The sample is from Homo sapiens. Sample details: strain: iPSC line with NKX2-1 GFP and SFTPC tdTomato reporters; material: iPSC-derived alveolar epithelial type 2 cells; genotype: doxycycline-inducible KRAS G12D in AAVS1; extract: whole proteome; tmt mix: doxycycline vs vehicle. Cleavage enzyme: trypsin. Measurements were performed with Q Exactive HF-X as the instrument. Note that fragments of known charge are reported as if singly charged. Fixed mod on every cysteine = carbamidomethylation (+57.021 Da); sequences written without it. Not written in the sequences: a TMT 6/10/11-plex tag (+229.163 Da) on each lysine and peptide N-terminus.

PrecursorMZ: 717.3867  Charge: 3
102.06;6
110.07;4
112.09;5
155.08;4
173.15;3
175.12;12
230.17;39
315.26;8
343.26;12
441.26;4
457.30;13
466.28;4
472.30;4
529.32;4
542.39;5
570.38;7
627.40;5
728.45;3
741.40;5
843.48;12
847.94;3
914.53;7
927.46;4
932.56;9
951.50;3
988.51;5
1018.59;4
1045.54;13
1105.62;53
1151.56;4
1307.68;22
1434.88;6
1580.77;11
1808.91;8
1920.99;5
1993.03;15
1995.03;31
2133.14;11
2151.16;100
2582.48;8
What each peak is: 175.12 y1 +R; 466.28 y6²⁺; 1018.59 y7 +S; 1105.62 y8 +S; 1307.68 y10 +SD; 1580.77 y13 +GTD; 343.26 b1 +L; 457.30 b2 +N; 570.38 b3 +L; 627.40 b4 +G; 728.45 b5 +T; 843.48 b6 +D; 1045.54 b8 +SD; 914.53 y6-NH3; 315.26 a1; 542.39 a3; 112.09 immonium R-NH3; 230.17 intact tag
Proposed peptides:
#1 LNLGTDSDSSPQKSSR, 99%
Calculated mass: 2149.1381 Da | Error: +0.1 ppm | Share of listed intensity explained: 49% | Bonds covered: 10 of 15 | Protein match: Serine/threonine-protein kinase N1 (PKN1, Q16512) | Protein positions: 553-568 | Species: Homo sapiens | Precursor neutral mass: 2149.138 Da